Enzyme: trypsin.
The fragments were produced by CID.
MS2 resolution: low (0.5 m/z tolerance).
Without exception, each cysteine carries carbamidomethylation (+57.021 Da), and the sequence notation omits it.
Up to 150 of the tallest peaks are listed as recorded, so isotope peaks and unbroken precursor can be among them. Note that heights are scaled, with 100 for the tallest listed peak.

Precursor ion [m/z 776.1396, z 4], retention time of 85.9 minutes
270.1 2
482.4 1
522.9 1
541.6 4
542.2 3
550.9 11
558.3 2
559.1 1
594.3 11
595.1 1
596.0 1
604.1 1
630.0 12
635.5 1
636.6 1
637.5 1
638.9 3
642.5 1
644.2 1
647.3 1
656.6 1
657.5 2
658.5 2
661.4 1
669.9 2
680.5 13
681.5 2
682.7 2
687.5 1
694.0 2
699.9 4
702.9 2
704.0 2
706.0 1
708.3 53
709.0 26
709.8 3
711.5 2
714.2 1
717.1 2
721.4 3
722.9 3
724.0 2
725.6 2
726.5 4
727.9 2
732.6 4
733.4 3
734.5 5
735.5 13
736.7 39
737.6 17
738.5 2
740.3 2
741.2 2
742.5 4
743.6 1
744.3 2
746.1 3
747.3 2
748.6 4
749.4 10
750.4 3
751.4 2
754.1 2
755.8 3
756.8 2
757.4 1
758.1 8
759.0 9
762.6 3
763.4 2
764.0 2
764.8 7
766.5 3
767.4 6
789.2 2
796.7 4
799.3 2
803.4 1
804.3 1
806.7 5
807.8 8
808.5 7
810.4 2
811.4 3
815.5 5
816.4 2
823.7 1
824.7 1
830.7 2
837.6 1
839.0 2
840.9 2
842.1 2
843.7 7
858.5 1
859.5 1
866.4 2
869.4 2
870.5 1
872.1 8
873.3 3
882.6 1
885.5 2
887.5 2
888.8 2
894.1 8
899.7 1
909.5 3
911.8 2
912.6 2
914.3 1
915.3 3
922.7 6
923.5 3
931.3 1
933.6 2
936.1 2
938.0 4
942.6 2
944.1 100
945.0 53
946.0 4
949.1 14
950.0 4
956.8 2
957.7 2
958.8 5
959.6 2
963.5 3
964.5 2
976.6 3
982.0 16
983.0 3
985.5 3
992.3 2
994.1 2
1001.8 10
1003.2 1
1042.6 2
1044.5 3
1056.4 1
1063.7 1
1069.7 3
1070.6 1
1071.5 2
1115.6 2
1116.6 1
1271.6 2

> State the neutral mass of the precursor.
3100.529 Da, i.e. (m/z − 1.00728) × 4.

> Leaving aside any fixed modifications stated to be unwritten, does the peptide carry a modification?
No, nothing to report.

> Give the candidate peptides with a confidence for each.
GVTTSQLDELAAETAAALTASHPDYASLAAR
Certainty: confident, 99%
Competing matches: nothing close

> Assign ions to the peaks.
736.7: y14^2, 709.0: b14^2, 949.1: y28^3 or b20-18^2, 680.5: y13^2, 735.5: b15-18^2, 630.0: y12^2, 550.9: y10^2, 594.3: y11^2, 1001.8: b21^2, 807.8: y16^2, 894.1: y18^2, 872.1: b18^2, 963.5: y9, 1044.5: b10, 964.5: y9+i